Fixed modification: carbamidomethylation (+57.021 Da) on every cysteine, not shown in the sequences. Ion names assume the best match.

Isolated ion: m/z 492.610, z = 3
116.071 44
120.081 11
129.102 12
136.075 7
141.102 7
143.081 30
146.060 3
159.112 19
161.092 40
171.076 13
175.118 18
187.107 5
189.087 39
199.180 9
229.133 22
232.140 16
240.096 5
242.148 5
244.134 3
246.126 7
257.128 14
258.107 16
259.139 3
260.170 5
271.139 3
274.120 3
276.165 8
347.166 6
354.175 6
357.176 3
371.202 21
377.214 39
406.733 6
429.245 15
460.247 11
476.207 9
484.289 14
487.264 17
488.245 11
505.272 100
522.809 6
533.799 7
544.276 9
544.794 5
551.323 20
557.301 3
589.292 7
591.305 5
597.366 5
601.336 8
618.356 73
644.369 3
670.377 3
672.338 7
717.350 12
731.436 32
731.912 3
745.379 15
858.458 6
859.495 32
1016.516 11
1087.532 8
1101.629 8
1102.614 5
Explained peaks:
* 505.272 = y4
* 618.356 = y5
* 161.092 = a2
* 377.214 = y3
* 189.087 = b2
* 731.436 = y6
* 859.495 = y7
* 371.202 = internal-K(gg)Q
* 551.323 = y8^2
* 159.112 = internal-SV-CO
* 175.118 = y1
* 487.264 = y4-H2O
* 258.107 = b3-H2O
* 745.379 = b6
* 429.245 = internal-SVK(gg)
* 484.289 = internal-K(gg)QI
* 171.076 = b2-H2O
* 488.245 = y4-NH3
* 1101.629 = y8
* 276.165 = y2
* 601.336 = y5-NH3
* 858.458 = b7
* 597.366 = internal-K(gg)QIL
* 242.148 = internal-QI
* 187.107 = internal-SV
* 259.139 = y2-NH3
* 244.134 = y4-H2O^2
* 644.369 = y10^2
* 357.176 = b4-H2O
* 557.301 = internal-SVK(gg)Q
Suggested sequence: STSVK(gg)QILQTTR
Conf.: 0.99
Modifications: a diglycine remnant of ubiquitin on K5 | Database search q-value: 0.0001 | Organism: Mus musculus | Neutral mass: 1474.808 Da | Stretches of unproven order: S1-T2, S3-V4

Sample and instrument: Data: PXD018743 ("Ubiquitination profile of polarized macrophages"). Source organism: Mus musculus. Sample details: material: macrophages; treatment: lipopolysaccharide; extract: K-ε-GG ubiquitin remnant peptide enrichment. Digest: trypsin. The mass spectrometer used was Q Exactive, with HCD as the fragmentation method.